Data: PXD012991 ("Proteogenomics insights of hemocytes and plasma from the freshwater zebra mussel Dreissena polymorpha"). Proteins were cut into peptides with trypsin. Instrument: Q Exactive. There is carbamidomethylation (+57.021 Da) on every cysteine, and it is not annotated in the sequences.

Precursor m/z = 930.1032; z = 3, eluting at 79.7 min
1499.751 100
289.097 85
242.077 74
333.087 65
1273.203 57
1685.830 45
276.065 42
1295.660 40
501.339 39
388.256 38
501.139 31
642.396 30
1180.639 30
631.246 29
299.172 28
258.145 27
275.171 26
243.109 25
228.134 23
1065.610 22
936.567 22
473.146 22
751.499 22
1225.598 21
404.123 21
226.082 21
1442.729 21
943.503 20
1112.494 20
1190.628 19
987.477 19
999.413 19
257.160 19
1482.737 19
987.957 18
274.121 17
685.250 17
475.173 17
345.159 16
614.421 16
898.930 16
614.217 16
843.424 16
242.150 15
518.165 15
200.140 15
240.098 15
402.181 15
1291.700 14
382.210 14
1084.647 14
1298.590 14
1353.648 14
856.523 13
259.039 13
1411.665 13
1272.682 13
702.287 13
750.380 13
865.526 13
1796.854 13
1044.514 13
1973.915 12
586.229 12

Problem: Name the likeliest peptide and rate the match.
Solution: DCGANLAICQWGFDDEANHLLLQK
Probability: 99%

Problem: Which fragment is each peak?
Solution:
mz,ion
1499.75,y13
289.10,int. CQ
333.09,b3
1685.83,y14
276.07,b2
1295.66,y11
501.34,y4
388.26,y3
501.14,b5-NH3
1180.64,y10
631.25,b6
299.17,int. ANL
258.15,y2-NH3
275.17,y2
243.11,int. GAN
228.13,int. NL
1065.61,y9
936.57,y8
404.12,b4
1442.73,y12
257.16,y2-H2O
1482.74,y13-NH3
274.12,int. IC
475.17,int. CQW
345.16,int. AIC
614.42,y5
898.93,y15-NH3 2+
614.22,b6-NH3
843.42,y14 2+
242.15,int. LQ
518.17,b5
200.14,int. NL-CO
402.18,int. ICQ
702.29,b7
750.38,y13 2+
865.53,y7
1796.85,y15-NH3
1973.92,y16

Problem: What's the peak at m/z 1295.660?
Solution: The signal at m/z 1295.660 corresponds to y11, namely the last 11 residues (DDEANHLLLQK), charge 1+.

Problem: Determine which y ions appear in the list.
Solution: y2, y3, y4, y5, y7, y8, y9, y10, y11, y12, y13, y14 and y16.